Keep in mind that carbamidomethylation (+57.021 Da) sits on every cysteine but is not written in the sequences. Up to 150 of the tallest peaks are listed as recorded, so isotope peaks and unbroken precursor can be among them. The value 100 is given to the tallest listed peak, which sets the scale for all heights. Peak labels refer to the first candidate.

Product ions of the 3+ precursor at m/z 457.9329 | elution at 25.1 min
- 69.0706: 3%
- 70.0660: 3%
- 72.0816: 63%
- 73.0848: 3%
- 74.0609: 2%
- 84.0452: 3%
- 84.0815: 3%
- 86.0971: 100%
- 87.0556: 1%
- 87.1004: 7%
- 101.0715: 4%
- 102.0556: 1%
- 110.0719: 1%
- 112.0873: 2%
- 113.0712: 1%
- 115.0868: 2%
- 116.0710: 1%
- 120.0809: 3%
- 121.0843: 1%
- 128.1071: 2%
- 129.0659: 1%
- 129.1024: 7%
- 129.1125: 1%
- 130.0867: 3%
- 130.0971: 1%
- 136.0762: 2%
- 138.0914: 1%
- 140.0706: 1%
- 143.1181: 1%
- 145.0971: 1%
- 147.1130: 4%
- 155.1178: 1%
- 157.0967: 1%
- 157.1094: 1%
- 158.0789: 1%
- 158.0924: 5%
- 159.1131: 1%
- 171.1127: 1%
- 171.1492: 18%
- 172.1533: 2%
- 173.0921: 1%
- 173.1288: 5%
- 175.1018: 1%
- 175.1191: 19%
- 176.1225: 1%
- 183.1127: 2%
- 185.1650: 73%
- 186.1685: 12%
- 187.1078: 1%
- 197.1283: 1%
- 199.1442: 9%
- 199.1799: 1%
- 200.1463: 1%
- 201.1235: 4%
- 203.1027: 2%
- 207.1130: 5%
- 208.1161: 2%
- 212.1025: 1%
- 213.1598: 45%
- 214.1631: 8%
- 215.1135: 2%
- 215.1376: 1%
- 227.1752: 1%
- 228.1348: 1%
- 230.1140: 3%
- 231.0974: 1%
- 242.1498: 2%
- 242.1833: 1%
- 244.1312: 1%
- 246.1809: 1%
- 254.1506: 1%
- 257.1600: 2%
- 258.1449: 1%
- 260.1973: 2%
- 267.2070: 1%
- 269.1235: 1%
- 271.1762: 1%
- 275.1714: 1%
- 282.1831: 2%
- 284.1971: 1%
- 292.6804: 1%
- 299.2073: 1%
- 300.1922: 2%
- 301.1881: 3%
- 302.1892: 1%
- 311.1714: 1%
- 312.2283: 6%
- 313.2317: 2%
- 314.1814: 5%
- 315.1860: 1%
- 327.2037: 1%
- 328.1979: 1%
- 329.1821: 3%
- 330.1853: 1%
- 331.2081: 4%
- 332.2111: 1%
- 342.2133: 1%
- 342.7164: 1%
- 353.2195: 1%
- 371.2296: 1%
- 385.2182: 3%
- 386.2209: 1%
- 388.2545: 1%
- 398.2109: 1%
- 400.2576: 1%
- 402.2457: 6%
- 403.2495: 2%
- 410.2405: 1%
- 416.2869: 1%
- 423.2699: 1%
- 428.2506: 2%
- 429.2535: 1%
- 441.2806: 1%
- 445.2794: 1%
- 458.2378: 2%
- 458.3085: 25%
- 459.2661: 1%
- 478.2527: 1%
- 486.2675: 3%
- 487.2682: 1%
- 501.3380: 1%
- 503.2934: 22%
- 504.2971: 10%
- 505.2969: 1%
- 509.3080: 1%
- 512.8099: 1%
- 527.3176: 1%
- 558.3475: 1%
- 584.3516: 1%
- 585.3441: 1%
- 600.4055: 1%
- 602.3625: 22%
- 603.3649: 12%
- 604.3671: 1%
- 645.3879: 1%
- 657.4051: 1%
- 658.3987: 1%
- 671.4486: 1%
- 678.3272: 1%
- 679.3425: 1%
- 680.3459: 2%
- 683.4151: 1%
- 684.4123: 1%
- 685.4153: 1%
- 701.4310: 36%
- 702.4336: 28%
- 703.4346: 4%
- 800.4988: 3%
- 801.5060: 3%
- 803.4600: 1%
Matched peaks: 72.0816 Imm-V, 73.0848 Imm-V+i, 74.0609 y1²⁺, 84.0452 Imm-E-H2O, 84.0815 Imm-K-NH3, 86.0971 Imm-L/I, 87.1004 Imm-L/I+i, 101.0715 Imm-Q, 102.0556 Imm-E, 129.1024 y1-H2O, 130.0867 y1-NH3, 147.1130 y1, 173.1288 a2, 183.1127 b2-H2O, 201.1235 b2, 260.1973 y2, 284.1971 int AVL, 299.2073 int KAV, 371.2296 y3-NH3, 388.2545 y3, 501.3380 y4, 512.8099 y9-H2O²⁺, 600.4055 y5, 671.4486 y6
ID: VTEQDKAVLQLK (fair, 80%)
Observed mass: 1370.777 Da

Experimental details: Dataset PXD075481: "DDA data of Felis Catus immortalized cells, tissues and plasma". The sample under study is from Felis catus. Sample conditions: material: brain tissue; health: healthy. Digestion was done with trypsin. Data were collected with HCD fragmentation on Q Exactive HF.